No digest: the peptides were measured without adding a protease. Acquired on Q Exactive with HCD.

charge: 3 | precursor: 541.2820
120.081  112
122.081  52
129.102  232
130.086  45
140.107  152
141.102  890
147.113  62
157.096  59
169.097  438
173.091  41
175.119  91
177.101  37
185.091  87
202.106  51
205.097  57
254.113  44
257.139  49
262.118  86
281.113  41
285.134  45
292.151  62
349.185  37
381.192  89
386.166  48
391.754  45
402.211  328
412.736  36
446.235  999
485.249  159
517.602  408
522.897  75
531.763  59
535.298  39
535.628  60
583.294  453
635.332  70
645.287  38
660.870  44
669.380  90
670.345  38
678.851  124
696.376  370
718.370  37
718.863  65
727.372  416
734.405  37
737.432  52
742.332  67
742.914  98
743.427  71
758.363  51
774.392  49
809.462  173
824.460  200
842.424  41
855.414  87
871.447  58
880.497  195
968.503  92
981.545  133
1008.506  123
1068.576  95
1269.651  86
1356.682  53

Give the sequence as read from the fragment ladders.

The precursor, m/z 541.2820 with charge state 3+, has neutral mass 1620.824 Da.

From a start of water plus a proton (19.018), the y ions read from the C-terminal end:
y1 175.119: +156.101 = R
y3 349.185: +174.066 = possibly A + C, or S + S
y4 446.235: +97.050 = P
y5 583.294: +137.059 = H
y6 696.376: +113.082 = L/I
y7 809.462: +113.086 = L/I
y8 880.497: +71.035 = A
y9 981.545: +101.048 = T
y10 1068.576: +87.031 = S
y12 1269.651: +201.075 = possibly N + S
y13 1356.682: +87.031 = S
From the final y ion to the whole peptide (MH+): 265.15 = possibly H + K

Stepping through the b ions from the N-terminus, beginning from a proton (1.007):
b2 169.097: +168.090 = possibly A + P
b? 742.332: +573.235 = a stretch that the mass alone does not identify

Given the precursor mass, the b ion at 169.097 and the y ion at 1356.682 break bonds that are 97.06 apart: P

These singly charged ions give only part of the sequence: <gap 168.090>PS<gap 201.075>STALLHP<gap 174.066>R. L = Leu or Ile.

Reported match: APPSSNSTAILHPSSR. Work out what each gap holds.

168.090 Da is AP, whose residues add up to 168.090.
201.075 Da is SN, whose residues add up to 201.075.
174.066 Da is SS, whose residues add up to 174.064.
Peptide mass: 1620.822 Da (calculated).

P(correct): 0.99
Labelled peaks:
ion	m/z
a2	141.10
internal PS-CO	157.10
b2	169.10
internal TA	173.09
y1	175.12
internal PS	185.09
y5++	292.15
y3	349.19
internal PSSN	386.17
y4	446.24
y14+++	485.25
y15+++	517.60
y5	583.29
y12++	635.33
y13++	678.85
y6	696.38
y14-H2O++	718.37
y14-NH3++	718.86
y14++	727.37
b8	742.33
y7	809.46
y8	880.50
y9	981.55
y10	1068.58
y12	1269.65
y13	1356.68